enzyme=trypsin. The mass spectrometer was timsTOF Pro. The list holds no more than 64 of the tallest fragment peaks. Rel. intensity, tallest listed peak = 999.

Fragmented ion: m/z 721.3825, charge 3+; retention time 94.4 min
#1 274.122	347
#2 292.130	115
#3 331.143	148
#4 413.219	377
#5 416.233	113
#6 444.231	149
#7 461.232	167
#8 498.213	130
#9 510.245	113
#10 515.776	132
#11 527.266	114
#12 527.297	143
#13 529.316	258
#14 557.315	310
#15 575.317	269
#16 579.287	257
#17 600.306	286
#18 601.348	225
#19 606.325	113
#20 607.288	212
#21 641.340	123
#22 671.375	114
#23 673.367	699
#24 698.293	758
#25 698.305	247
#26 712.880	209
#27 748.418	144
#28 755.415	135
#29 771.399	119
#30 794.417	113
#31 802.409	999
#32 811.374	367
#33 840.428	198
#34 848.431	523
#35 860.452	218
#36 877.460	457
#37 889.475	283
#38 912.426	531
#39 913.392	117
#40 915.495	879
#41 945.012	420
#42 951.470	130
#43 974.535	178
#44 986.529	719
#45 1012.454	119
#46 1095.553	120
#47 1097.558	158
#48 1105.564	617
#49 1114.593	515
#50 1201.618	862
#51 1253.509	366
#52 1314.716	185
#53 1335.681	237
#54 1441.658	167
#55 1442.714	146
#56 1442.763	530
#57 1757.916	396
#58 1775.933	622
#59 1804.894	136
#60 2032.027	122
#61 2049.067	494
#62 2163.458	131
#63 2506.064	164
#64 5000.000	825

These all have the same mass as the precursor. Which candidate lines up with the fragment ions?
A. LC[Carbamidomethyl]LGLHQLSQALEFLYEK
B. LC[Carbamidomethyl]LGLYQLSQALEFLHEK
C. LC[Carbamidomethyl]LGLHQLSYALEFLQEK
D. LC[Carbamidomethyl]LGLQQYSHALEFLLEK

B
Compare the matched b and y ions: 6 for A, 16 for B, 6 for C and 6 for D.

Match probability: 99%
Labelled peaks: 274.122 (b2), 292.130 (internal YQ), 331.143 (internal C[Carbamidomethyl]LG), 413.219 (y3), 416.233 (a4), 444.231 (b4), 529.316 (a5), 557.315 (b5), 673.367 (y5), 712.880 (y12-H2O(2+)), 794.417 (y13-H2O(2+)), 802.409 (y6), 848.431 (b7), 915.495 (y7), 945.012 (y16(2+)), 986.529 (y8), 1097.558 (y9-NH3), 1114.593 (y9), 1201.618 (y10), 1314.716 (y11), 1442.763 (y12), 1757.916 (y15-H2O), 1775.933 (y15), 2032.027 (y17-NH3), 2049.067 (y17)